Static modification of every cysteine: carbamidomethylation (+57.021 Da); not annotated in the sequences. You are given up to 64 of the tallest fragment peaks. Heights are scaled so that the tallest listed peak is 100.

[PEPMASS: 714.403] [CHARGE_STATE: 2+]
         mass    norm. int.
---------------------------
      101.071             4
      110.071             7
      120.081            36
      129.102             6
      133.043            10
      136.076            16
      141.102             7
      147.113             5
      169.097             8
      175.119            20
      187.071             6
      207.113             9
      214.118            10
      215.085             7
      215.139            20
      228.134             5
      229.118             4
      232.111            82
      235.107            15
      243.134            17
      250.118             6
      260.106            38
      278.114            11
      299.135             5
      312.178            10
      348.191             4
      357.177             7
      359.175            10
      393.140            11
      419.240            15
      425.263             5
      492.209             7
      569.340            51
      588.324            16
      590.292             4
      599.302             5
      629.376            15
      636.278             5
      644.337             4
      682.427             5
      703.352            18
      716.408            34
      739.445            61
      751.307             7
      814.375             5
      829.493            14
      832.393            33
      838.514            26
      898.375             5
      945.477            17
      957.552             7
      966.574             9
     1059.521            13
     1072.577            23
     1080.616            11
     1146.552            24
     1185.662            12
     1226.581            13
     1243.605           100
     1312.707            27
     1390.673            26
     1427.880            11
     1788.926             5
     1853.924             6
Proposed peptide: SFLNQVGLPPLSR [99%]
Mods: none
Formula: C65H106N18O18
Calculated mass: 1426.7932 Da
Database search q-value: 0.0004
Neutral mass: 1426.791 Da
Order taken from the database: S1-F2, P9-S12
Peaks accounted for: 175.119 y(1)+, 569.340 y(5)+, 682.427 y(6)+, 739.445 y(7)+, 838.514 y(8)+, 966.574 y(9)+, 1080.616 y(10)+, 235.107 b(2)+, 348.191 b(3)+, 590.292 b(5)+, 207.113 a(2)+, 101.071 Q immonium, 120.081 F immonium

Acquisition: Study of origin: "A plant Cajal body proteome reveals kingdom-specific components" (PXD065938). The sample material stems from Nicotiana benthamiana. The digesting enzyme was trypsin. Processing: isotope clusters collapsed and converted to charge 1; other peaks left as measured.